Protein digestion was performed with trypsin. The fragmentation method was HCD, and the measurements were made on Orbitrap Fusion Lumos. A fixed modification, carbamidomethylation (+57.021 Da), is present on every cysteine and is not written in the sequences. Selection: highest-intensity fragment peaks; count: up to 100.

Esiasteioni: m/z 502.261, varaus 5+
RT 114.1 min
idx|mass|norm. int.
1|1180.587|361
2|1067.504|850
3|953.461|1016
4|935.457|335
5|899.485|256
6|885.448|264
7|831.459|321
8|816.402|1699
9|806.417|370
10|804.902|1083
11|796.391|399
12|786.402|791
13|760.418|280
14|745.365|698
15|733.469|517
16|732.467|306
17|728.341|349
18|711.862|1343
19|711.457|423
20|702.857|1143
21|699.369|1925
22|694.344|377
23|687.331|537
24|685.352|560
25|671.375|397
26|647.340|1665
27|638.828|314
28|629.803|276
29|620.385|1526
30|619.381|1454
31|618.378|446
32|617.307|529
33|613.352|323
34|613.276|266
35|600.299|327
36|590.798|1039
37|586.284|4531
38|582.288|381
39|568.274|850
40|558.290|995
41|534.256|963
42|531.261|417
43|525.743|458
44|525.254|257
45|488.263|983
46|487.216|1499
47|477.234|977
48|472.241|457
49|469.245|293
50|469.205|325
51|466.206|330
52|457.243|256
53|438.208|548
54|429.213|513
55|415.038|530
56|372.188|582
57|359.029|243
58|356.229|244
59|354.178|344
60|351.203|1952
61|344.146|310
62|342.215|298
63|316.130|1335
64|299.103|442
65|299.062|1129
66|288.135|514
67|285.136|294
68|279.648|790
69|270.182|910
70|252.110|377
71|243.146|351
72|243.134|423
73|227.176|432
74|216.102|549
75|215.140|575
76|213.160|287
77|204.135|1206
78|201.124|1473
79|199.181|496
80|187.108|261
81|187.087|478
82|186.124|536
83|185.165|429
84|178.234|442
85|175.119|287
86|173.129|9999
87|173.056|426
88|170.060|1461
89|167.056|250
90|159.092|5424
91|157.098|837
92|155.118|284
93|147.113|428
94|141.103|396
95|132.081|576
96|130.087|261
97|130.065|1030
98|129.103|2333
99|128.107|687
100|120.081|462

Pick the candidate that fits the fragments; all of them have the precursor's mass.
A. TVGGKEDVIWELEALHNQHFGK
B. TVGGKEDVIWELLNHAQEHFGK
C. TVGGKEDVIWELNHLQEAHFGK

Answer: B, TVGGKEDVIWELLNHAQEHFGK.

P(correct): 99%
Explained peaks: 120.081 imm(F) | 129.103 y1-H2O | 130.087 y1-NH3 | 147.113 y1 | 157.098 internal VG | 159.092 imm(W) | 173.129 a2 | 185.165 internal VI-CO | 186.124 y2-H2O | 187.108 y2-NH3 | 199.181 internal LL-CO | 201.124 b2 | 204.135 y2 | 213.160 internal VI | 215.140 internal EL-CO | 227.176 internal LL | 243.134 internal EL | 243.146 internal GGK | 252.110 internal NH | 285.136 internal HF | 288.135 internal WE-CO | 316.130 internal WE | 342.215 internal VGGK | 344.146 internal EDV | 351.203 y3 | 372.188 internal GGKE | 429.213 internal IWE | 466.206 internal HAQE | 472.241 internal KEDV | 477.234 y8 2+ | 488.263 y4 | 525.254 y9-H2O 2+ | 525.743 y9-NH3 2+ | 534.256 y9 2+ | 582.288 y10-NH3 2+ | 590.798 y10 2+ | 617.307 y5 | 638.828 y11-NH3 2+ | 647.340 y11 2+ | 687.331 b7 | 702.857 y12-H2O 2+ | 711.862 y12 2+ | 728.341 y6-NH3 | 745.365 y6 | 786.402 b8 | 796.391 y13-NH3 2+ | 804.902 y13 2+ | 816.402 y7 | 899.485 b9 | 935.457 y8-H2O | 953.461 y8 | 1067.504 y9 | 1180.587 y10